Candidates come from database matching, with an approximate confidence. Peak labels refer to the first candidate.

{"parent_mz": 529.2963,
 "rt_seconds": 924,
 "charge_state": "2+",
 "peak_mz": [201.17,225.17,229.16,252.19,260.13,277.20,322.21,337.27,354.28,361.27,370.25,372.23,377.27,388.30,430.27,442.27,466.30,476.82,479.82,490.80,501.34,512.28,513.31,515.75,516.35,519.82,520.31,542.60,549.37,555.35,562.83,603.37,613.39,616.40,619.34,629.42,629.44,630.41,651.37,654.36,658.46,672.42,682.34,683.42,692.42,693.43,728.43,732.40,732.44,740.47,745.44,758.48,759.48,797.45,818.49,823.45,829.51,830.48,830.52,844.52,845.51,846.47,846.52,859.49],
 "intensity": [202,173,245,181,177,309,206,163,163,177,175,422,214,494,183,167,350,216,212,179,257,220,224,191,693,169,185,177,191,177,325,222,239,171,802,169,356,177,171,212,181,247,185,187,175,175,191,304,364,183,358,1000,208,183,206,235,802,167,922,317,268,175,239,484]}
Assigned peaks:
* 201.17 = a2
* 229.16 = b2
* 370.25 = y3-18
* 388.30 = y3
* 516.35 = y4
* 520.31 = prec-18^2
* 629.44 = y5
* 630.41 = y5+i
* 740.47 = y6-18
* 758.48 = y6
* 759.48 = y6+i
* 829.51 = y7
* 830.48 = y7+i
Putative IDs:
* DLAELQLQK, 0.98
Theoretical neutral mass: 1056.5815 Da
Share of listed intensity explained: 28%
Bonds covered: 5 of 8
From protein: Nucleoporin NUP145 (NUP145, P49687)
Protein's organism: Saccharomyces cerevisiae
Measured neutral mass: 1056.578 Da

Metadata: The analysed material came from Saccharomyces cerevisiae. Conditions of this sample: strain: BY4741; material: isolated vacuoles; genotype: vps35 deletion; time: stationary phase. The protease here was trypsin. The fragment scans are low resolution (about ±0.5 m/z).